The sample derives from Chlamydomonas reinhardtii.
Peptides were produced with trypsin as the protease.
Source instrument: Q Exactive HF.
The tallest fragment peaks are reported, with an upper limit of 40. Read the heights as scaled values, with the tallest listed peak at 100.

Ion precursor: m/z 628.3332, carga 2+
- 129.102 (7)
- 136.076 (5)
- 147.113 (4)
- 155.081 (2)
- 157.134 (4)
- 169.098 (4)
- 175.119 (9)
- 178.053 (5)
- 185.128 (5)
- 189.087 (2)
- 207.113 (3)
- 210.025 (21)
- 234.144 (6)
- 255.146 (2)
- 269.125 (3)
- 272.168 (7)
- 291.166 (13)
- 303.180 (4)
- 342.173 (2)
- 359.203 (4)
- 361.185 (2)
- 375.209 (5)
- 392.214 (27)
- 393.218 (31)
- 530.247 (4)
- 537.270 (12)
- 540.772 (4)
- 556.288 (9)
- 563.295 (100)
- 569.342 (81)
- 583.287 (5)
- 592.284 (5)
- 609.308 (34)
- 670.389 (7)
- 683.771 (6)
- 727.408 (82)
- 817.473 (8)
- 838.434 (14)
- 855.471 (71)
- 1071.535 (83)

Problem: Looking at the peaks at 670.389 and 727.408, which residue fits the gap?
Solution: Subtraction gives 57.019, which matches the residue mass of glycine (G) (57.021).

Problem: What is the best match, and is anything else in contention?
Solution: LASEQGTPLSPR
Assignment confidence: 99%
Other candidates: none close

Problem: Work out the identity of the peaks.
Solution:
- 1071.54: y10
- 727.41: y7
- 569.34: y5
- 855.47: y8
- 838.43: y8-17
- 175.12: y1
- 272.17: y2
- 670.39: y6
- 185.13: b2
- 157.13: a2
- 359.20: y3
- 255.15: y2-17
- 342.17: y3-17

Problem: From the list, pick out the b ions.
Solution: b2.

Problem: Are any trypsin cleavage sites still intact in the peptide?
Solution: No site was missed.

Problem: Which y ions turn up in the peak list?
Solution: y1, y2, y3, y5, y6, y7, y8 and y10.

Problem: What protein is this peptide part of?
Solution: Uncharacterized protein (CHLRE_10g448350v5, A0A2K3DB00), residues 363 to 374.